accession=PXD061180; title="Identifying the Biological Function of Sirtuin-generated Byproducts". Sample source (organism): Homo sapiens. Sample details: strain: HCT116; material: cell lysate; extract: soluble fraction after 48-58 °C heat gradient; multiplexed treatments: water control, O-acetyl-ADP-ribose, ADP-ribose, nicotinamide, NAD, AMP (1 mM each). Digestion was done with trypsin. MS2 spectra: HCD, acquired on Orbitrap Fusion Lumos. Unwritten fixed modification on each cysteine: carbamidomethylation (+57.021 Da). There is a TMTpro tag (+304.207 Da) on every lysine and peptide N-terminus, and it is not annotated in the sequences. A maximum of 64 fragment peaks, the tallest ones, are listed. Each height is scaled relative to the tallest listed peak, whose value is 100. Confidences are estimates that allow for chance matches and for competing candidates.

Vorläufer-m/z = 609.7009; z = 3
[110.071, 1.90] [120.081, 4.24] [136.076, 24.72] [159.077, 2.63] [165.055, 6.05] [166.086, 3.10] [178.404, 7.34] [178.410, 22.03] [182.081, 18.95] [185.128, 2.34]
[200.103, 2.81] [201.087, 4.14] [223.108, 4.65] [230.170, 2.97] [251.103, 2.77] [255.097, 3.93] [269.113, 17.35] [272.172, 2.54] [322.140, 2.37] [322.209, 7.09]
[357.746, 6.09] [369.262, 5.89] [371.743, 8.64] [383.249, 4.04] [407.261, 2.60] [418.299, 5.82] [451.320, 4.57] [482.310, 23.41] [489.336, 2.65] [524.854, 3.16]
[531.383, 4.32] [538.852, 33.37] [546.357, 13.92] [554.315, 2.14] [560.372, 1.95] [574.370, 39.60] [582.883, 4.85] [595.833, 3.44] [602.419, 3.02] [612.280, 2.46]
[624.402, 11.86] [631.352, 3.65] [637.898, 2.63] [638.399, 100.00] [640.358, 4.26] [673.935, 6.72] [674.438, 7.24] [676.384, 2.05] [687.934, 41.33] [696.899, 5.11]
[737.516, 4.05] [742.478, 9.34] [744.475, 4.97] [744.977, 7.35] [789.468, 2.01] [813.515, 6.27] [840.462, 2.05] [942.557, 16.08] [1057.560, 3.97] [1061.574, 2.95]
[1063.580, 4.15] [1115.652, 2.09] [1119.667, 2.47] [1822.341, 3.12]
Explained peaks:
136.08,Y immonium
159.08,int(AS)
182.08,y1
185.13,int(IA)
200.10,int(AQ)
251.10,y2-H2O
269.11,y2
322.14,y3-H2O
369.26,b1++
482.31,b3++
538.85,b4++
574.37,b5++
638.40,b6++
687.93,b7++
737.52,b1
744.48,b8++
744.98,b8++ M+1
Possible peptides:
  KPEIAQVIASY - high, 99%
Mods: only the fixed ones
Chemical formula: C72[13C]14H141N15[15N]4O23
Calculated monoisotopic mass: 1826.0799 Da
Matched intensity: 58%
Bond coverage: 9 of 10
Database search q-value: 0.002
Source protein: Intersectin-1 (ITSN1, Q15811)
Taxon: Homo sapiens
Measured neutral mass: 1826.081 Da
Order not fixed by the main ion series: P2-E3